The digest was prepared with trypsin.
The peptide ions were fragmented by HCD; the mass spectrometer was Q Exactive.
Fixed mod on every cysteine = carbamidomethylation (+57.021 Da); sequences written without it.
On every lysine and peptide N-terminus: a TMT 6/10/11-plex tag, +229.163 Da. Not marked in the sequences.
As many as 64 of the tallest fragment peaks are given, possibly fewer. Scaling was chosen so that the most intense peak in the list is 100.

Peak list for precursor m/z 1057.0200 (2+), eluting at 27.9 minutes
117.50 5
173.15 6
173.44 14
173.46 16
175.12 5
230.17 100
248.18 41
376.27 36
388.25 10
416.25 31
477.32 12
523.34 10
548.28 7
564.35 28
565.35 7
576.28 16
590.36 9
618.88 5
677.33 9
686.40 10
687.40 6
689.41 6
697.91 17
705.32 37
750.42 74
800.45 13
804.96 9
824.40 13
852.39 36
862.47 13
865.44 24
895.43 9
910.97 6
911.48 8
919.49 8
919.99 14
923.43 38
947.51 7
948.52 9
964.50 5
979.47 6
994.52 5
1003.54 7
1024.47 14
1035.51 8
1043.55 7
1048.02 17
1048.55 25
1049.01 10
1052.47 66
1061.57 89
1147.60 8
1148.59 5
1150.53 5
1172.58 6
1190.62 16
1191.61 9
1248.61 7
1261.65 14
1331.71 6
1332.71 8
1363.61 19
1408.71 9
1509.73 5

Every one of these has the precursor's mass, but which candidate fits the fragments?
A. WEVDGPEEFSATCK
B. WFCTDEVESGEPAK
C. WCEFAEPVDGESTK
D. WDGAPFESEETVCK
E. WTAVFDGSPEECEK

Candidate C.

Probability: 99%
Marked peaks: y1+ +K at 376.27 | y2+ +T at 477.32 | y3+ +S at 564.35 | y5+ +GE at 750.42 | y6+ +D at 865.44 | y8+ +PV at 1061.57 | y9+ +E at 1190.62 | y10+ +A at 1261.65 | y11+ +F at 1408.71 | b1+ +W at 416.25 | b2+ +C at 576.28 | b3+ +E at 705.32 | b4+ +F at 852.39 | b5+ +A at 923.43 | b6+ +E at 1052.47 | b9+ +PVD at 1363.61 | y8-H2O+ at 1043.55 | y9-H2O+ at 1172.58 | a1+ at 388.25 | a2+ at 548.28 | a3+ at 677.33 | a4+ at 824.40 | a5+ at 895.43 | a6+ at 1024.47 | p-H2O++ at 1048.02 | whole tag at 230.17